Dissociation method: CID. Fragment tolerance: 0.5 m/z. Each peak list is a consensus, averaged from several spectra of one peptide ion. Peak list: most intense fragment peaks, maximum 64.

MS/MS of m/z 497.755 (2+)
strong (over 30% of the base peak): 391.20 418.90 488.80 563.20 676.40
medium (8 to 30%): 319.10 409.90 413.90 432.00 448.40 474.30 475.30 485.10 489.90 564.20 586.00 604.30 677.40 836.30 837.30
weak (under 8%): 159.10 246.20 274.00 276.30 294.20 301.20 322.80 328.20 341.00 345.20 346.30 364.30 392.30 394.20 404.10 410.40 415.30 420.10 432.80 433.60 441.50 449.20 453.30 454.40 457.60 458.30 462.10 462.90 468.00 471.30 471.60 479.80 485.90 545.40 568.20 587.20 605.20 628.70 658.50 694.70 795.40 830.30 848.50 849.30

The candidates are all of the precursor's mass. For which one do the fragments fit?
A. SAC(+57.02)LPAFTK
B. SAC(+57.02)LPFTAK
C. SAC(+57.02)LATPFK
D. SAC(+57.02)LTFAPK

Answer: C

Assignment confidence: 0.99
Peak annotations: 294.20 -> y2, 391.20 -> y3, 563.20 -> y5, 676.40 -> y6, 836.30 -> y7, 418.90 -> y7^2+, 159.10 -> b2, 319.10 -> b3, 604.30 -> b6, 848.50 -> b8, 474.30 -> y4-H2O, 409.90 -> y7-H2O^2+, 301.20 -> b3-H2O, 485.10 -> b5-H2O, 830.30 -> b8-H2O, 488.80 -> parent-H2O^2+, 392.30 -> y3 M+1, 475.30 -> y4-H2O M+1, 564.20 -> y5 M+1, 605.20 -> b6 M+1, 677.40 -> y6 M+1, 837.30 -> y7 M+1